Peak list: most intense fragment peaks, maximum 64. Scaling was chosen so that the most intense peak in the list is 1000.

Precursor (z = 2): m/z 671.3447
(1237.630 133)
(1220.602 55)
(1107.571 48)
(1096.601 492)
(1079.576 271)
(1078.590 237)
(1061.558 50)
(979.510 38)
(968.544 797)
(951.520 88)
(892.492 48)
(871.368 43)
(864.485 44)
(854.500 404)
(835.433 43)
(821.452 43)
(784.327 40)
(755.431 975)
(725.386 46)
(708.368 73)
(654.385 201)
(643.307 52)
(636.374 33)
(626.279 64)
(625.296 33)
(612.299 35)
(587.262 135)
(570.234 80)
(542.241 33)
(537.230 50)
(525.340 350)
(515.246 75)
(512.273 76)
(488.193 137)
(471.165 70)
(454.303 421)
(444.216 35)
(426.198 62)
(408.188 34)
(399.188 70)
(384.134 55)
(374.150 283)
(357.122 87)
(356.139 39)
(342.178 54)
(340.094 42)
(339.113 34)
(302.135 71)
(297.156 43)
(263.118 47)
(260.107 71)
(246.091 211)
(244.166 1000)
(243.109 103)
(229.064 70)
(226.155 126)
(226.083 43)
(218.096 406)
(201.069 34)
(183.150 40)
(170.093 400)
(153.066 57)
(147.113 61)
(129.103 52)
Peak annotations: y1 +K 147.113, y2 +P 244.166, y4 +PI 454.303, y5 +A 525.340, y6 +E 654.385, y7 +T 755.431, y8 +V 854.500, y9 +N 968.544, y10 +Q 1096.601, b2 +NM 246.091, b3 +Q 374.150, b4 +N 488.193, b5 +V 587.262, y1-H2O 129.103, y2-H2O 226.155, y6-H2O 636.374, y9-NH3 951.520, y10-H2O 1078.590, y10-NH3 1079.576, b2-NH3 229.064, b3-H2O 356.139, b3-NH3 357.122, b4-NH3 471.165, b5-NH3 570.234, b8-NH3 871.368, a2 218.096, int(QN) 243.109, int(MQ) 260.107, int(TEA) 302.135, int(QNV) 342.178, int(TEAP) 399.188
Call: NMQNVTEAPIPK
How sure: 0.99
Lower-ranked matches: none close
PTMs: none
Molecular formula: C57H96N16O19S
Calculated monoisotopic mass: 1340.6758 Da
Precursor mass error: -0.7 ppm
Intensity explained: 79%
Bonds covered: 9 of 11
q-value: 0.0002
Residues whose order the peaks leave open: N1-M2, P9-I10

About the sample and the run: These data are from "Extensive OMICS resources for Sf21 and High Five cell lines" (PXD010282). Organisms in this study: Spodoptera frugiperda and Trichoplusia ni. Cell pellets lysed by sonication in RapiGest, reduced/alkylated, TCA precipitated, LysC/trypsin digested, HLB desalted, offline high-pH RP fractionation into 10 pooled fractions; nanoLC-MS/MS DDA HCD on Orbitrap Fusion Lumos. Sample details: strain: High Five; material: cells; extract: tryptic peptides, high pH reversed-phase prefractionated; method: MaxQuant Andromeda peak list, HCD FTMS. Peptides were produced with trypsin as the protease. Where isotope peaks gave a fragment's charge, it was converted to its singly charged m/z.